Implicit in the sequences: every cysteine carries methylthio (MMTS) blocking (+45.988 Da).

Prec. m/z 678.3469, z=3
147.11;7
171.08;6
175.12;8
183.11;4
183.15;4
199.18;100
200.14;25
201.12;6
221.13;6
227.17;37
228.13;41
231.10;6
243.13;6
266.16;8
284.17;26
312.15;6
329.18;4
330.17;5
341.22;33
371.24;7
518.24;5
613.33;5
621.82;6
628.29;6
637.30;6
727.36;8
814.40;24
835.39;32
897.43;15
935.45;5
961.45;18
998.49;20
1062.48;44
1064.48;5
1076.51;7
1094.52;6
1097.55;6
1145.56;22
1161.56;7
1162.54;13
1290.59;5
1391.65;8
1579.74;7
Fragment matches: y1 (147.11), y2 (284.17), y5 (613.33), y6 (727.36), y7 (814.40), y8 (961.45), y9 (1062.48), y10 (1161.56), y11 (1290.59), y12 (1391.65), y14 (1579.74), b2 (227.17), b3 (341.22), y2-H2O (266.16), y8-CH4SO (897.43), y9-CH4SO (998.49), y10-CH4SO (1097.55), b17-NH3^2+ (935.45), a2 (199.18), internal-VT-H2O (183.11), internal-IN-CO (200.14), internal-VT (201.12), internal-IN (228.13), internal-TE (231.10), internal-TEV-H2O (312.15), internal-NLT (329.18), internal-TEV (330.17)
ID: IINLTSTEVTM(ox)SNDTIHK
Confidence: very high
Modifications: oxidation on M11
Elemental formula: C85H145N23O32S
Error: +2.1 ppm
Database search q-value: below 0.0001
Source protein: Importin subunit beta-2 (KAP104, P38217)
Position in protein: 854-871
Protein's organism: Saccharomyces cerevisiae
Order not shown by the fragments: T5-S6, D14-I16

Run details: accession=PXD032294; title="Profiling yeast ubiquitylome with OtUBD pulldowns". The specimen is from Saccharomyces cerevisiae. Sample details: material: whole cell lysate, affinity pulldown eluate; medium: YPD; time: mid-exponential phase. For digestion, trypsin was used. Which instrument? Q Exactive.